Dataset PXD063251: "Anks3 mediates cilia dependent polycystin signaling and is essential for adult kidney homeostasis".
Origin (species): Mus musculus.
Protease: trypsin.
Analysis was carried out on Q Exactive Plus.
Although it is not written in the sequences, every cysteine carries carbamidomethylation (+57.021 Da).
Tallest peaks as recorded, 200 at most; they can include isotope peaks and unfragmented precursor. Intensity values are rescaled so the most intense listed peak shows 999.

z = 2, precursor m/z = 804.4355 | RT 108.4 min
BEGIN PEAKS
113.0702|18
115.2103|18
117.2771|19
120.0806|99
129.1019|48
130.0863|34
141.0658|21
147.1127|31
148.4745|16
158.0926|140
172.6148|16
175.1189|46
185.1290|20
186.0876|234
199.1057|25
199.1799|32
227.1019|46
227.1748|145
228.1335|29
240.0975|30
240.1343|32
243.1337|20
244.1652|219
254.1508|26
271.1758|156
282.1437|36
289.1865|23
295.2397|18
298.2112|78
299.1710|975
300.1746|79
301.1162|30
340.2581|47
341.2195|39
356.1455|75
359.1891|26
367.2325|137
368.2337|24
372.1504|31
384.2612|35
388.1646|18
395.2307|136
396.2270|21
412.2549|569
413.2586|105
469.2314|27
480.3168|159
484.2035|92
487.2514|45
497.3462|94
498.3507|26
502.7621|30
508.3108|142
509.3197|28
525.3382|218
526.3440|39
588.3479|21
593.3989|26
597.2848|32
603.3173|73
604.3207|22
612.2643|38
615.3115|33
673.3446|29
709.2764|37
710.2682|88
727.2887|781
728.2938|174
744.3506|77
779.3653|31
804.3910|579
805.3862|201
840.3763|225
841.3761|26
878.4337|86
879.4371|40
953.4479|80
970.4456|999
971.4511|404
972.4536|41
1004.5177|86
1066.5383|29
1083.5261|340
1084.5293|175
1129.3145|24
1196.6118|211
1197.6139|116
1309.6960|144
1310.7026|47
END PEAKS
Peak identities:
| m/z | ion |
|---|---|
| 129.1019 | y1-H2O |
| 130.0863 | y1-NH3 |
| 147.1127 | y1 |
| 158.0926 | a2 |
| 185.1290 | int(AL) |
| 186.0876 | b2 |
| 199.1057 | int(PE-CO) |
| 199.1799 | int(LL-CO) |
| 227.1019 | int(PE) |
| 227.1748 | int(LL) |
| 244.1652 | y2 |
| 271.1758 | a3 |
| 282.1437 | b3-NH3 |
| 298.2112 | int(ALL) |
| 299.1710 | b3 |
| 300.1746 | b3 isotope |
| 340.2581 | int(LLL) |
| 356.1455 | int(PEE) |
| 359.1891 | y3 |
| 372.1504 | int(QQD) |
| 384.2612 | a4 |
| 395.2307 | b4-NH3 |
| 412.2549 | b4 |
| 413.2586 | b4 isotope |
| 469.2314 | int(LPEE) |
| 484.2035 | int(PEEQ) |
| 487.2514 | y4 |
| 497.3462 | a5 |
| 498.3507 | a5 isotope |
| 508.3108 | b5-NH3 |
| 525.3382 | b5 |
| 526.3440 | b5 isotope |
| 612.2643 | int(PEEQQ) |
| 615.3115 | y5 |
| 727.2887 | int(PEEQQD) |
| 728.2938 | int(PEEQQD) isotope |
| 744.3506 | y6 |
| 970.4456 | y8 |
| 971.4511 | y8 isotope |
| 972.4536 | y8 2nd isotope |
| 1083.5261 | y9 |
| 1084.5293 | y9 isotope |
| 1196.6118 | y10 |
| 1197.6139 | y10 isotope |
| 1309.6960 | y11 |
| 1310.7026 | y11 isotope |
Leading candidate: NALLLLPEEQQDPK
Match confidence: near certain, 99%
Runners-up: none
Calculated monoisotopic mass: 1606.8566 Da | Error: -0.1 ppm | Matched intensity: 74% | Bond coverage: 11 of 13 | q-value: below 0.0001 | From protein: CCR4-NOT transcription complex subunit 10 (Cnot10, Q8BH15) | Location: 467-480 | Species: Mus musculus | Neutral mass: 1606.856 Da | Residues whose order the peaks leave open: N1-A2, P7-E8